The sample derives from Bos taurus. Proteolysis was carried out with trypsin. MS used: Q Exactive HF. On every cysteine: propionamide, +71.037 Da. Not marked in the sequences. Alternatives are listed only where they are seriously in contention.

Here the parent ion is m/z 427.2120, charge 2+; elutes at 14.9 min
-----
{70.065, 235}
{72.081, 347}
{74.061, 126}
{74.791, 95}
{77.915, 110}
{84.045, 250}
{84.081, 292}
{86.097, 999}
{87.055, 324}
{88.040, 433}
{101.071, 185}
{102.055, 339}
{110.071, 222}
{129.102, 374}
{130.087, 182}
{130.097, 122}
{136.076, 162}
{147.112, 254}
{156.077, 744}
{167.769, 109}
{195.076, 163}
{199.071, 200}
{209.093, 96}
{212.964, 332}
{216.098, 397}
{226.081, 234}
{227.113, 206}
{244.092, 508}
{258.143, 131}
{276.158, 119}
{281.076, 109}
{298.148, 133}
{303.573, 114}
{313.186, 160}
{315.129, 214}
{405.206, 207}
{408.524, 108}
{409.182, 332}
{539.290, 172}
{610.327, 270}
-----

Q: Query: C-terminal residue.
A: Histidine, H.

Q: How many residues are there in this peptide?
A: 8 residues in total.

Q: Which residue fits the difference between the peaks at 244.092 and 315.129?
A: A residue mass of 71.037, that of alanine (A), matches the observed gap of 71.037.

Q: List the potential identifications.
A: NEAIQAAH
Probability: 0.98

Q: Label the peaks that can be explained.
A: y1 at 156.077, y2 at 227.113, y3 at 298.148, y5 at 539.290, y6 at 610.327, b2 at 244.092, b3 at 315.129, y4-NH3 at 409.182, b2-H2O at 226.081, a1 at 87.055, a2 at 216.098, int(AIQ) at 313.186, imm(E-H2O) at 84.045, imm(L/I) at 86.097, imm(Q) at 101.071, imm(E) at 102.055, imm(H) at 110.071

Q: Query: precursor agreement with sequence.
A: Referenced to the computed m/z of 427.2118, the error is +0.5 ppm.

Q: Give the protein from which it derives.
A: Ubiquitin carboxyl-terminal hydrolase isozyme L1 (UCHL1, P23356), residues 165 to 172; it is shared, with other genes numbering 3.